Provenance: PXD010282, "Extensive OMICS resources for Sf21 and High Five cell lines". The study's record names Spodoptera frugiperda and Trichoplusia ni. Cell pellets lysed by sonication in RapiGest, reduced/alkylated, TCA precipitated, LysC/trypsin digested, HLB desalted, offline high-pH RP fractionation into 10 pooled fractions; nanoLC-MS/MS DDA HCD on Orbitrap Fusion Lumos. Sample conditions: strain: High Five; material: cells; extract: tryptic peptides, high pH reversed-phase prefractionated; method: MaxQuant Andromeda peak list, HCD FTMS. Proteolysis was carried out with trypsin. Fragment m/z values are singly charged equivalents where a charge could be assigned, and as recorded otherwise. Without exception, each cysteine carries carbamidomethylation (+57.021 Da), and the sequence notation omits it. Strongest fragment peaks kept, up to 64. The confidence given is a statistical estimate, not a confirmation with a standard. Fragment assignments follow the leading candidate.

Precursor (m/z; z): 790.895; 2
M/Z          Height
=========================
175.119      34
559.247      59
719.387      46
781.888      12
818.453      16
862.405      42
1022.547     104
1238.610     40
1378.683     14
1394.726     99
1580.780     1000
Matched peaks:
m/z 175.119: y1
m/z 559.247: b5
m/z 719.387: y6
m/z 781.888: parent-H2O(2+)
m/z 818.453: y7
m/z 862.405: b8
m/z 1022.547: y9
m/z 1238.610: y11
m/z 1394.726: y12
m/z 1580.780: parent
Interpretation: ADRTDGFVPANYVR (fairly confident, 90%)
Modifications: none | Formula: C69H105N21O22 | Monoisotopic mass: 1579.7743 Da | Share of listed intensity explained: 99% | Cleavages seen: 6 of 13 | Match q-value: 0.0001 | Neutral mass: 1579.775 Da | Stretches of unproven order: A1-D2, T4-D5, G6-F7, P9-V13